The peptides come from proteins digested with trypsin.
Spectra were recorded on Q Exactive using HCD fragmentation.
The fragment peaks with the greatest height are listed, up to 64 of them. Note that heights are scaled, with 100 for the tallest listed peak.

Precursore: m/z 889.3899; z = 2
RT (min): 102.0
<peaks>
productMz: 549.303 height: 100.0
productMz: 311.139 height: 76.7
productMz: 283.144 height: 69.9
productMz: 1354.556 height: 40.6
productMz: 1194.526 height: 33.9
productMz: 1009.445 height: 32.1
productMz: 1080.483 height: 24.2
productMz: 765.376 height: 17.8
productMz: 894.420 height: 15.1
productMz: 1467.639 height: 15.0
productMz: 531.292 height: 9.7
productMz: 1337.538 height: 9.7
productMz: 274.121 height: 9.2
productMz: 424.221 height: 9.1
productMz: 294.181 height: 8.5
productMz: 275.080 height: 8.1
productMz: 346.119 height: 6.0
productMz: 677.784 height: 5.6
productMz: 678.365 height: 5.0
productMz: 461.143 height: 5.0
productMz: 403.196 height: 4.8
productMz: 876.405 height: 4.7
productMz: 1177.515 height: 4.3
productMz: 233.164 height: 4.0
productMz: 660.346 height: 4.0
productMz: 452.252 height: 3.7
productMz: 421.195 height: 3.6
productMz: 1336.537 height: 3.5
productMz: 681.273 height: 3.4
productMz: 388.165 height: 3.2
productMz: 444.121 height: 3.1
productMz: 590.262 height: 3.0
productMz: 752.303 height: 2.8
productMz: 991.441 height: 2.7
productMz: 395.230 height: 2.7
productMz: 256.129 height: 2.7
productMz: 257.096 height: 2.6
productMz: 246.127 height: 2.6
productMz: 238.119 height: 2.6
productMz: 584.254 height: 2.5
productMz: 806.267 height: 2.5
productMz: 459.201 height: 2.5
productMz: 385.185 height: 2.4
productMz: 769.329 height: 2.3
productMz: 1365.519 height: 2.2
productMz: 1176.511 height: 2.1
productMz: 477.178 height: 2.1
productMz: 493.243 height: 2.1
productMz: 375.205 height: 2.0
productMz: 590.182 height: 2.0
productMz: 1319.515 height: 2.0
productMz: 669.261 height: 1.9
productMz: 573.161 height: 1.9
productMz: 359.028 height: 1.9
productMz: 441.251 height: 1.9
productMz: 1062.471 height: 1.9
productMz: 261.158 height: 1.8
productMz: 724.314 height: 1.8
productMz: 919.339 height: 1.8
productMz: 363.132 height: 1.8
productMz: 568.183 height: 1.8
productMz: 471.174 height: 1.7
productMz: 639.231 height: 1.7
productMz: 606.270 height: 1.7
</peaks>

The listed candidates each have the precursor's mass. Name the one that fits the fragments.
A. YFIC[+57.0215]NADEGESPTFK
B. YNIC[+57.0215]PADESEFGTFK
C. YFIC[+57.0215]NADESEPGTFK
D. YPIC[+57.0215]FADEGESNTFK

C; YFIC[+57.0215]NADESEPGTFK. How many b and y ions does each candidate match? 14 for A, 3 for B, 16 for C and 2 for D.

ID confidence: 0.99
Fragment assignments: 233.164 is internal FI-CO; 238.119 is internal PGT-H2O; 246.127 is internal IC[+57.0215]-CO; 256.129 is internal PGT; 261.158 is internal FI; 274.121 is internal IC[+57.0215]; 275.080 is internal C[+57.0215]N; 283.144 is a2; 294.181 is y2; 311.139 is b2; 346.119 is internal C[+57.0215]NA; 388.165 is internal IC[+57.0215]N; 395.230 is y3; 403.196 is internal PGTF; 424.221 is b3; 452.252 is y4; 459.201 is internal IC[+57.0215]NA; 461.143 is internal C[+57.0215]NAD; 531.292 is y5-H2O; 549.303 is y5; 584.254 is b4; 677.784 is y12²⁺; 681.273 is b5-NH3; 752.303 is b6-NH3; 765.376 is y7; 769.329 is b6; 876.405 is y8-H2O; 894.420 is y8; 991.441 is y9-H2O; 1009.445 is y9; 1062.471 is y10-H2O; 1080.483 is y10; 1176.511 is y11-H2O; 1194.526 is y11; 1336.537 is y12-H2O; 1337.538 is y12-NH3; 1354.556 is y12; 1467.639 is y13